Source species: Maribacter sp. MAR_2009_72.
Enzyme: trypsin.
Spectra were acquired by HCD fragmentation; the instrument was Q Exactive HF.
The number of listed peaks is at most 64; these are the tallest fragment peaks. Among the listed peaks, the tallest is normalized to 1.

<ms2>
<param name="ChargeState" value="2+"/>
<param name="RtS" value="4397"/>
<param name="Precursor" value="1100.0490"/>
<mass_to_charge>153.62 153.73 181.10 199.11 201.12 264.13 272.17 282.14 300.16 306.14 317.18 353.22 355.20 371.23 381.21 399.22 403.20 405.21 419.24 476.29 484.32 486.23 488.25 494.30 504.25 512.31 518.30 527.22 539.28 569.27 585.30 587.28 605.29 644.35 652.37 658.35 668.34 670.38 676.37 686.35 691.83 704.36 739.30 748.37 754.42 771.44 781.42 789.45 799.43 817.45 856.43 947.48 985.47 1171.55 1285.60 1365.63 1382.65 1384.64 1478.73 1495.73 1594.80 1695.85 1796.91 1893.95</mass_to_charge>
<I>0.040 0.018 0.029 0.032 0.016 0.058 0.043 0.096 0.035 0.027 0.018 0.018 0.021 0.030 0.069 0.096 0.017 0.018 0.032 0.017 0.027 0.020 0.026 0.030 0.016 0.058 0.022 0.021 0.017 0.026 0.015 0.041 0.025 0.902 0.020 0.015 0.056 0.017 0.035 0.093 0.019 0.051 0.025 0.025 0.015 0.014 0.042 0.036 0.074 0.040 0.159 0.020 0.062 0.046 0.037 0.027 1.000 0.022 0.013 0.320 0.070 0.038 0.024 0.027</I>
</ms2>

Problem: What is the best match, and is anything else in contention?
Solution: TGFPTTVLPNWEPDPGAFPR (prob. 99%)

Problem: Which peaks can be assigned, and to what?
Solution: y2 +PR at 272.17 | y3 +F at 419.24 | y6 +PGA at 644.35 | y8 +PD at 856.43 | y9 +E at 985.47 | y10 +W at 1171.55 | y11 +N at 1285.60 | y12 +P at 1382.65 | y12²⁺ at 691.83 | y13 +L at 1495.73 | y13²⁺ at 748.37 | y14 +V at 1594.80 | y15 +T at 1695.85 | y16 +T at 1796.91 | y17 +P at 1893.95 | y17²⁺ at 947.48 | b3 +TGF at 306.14 | b4 +P at 403.20 | b5 +T at 504.25 | b6 +T at 605.29 | b7 +V at 704.36 | b8 +L at 817.45 | y12-NH3 at 1365.63 | b5-H2O at 486.23 | b6-H2O at 587.28 | b7-H2O at 686.35 | b8-H2O at 799.43 | a7 at 676.37 | a8 at 789.45 | internal-PT-H2O at 181.10 | internal-PT at 199.11 | internal-TV at 201.12 | internal-PTT-H2O at 282.14 | internal-PTT at 300.16 | internal-PTTV at 399.22 | internal-PTTVL at 512.31 | internal-PNWE at 527.22 | internal-PNWEPD at 739.30